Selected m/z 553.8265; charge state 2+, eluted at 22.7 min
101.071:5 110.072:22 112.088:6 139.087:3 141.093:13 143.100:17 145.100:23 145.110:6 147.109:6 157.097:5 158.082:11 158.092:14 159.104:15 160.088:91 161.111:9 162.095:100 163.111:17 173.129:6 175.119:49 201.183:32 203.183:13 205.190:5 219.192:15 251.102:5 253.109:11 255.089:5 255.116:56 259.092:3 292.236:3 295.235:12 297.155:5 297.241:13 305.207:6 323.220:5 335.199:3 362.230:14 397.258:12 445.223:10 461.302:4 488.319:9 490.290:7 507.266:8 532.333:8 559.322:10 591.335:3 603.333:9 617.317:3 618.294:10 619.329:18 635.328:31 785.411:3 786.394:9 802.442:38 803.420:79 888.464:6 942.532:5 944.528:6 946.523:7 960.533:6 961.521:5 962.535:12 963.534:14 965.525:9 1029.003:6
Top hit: (itraq8)-GQEITVR, 90%
Molecular formula: C40[13C]7H83N14[15N]O15
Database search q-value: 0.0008
Precursor neutral mass: 1105.638 Da
Residues whose order the peaks leave open: I4-V6
Interpreted peaks: {"101.071": "imm Q", "112.088": "imm R-NH3", "158.092": "y1-NH3", "175.119": "y1", "362.230": "b1", "488.319": "y4", "490.290": "b2", "591.335": "a3", "619.329": "b3"}

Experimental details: Source organism: Homo sapiens. Experimental condition: material: uterosacral ligament connective tissue. Protein digestion was performed with trypsin. Instrument: Q Exactive.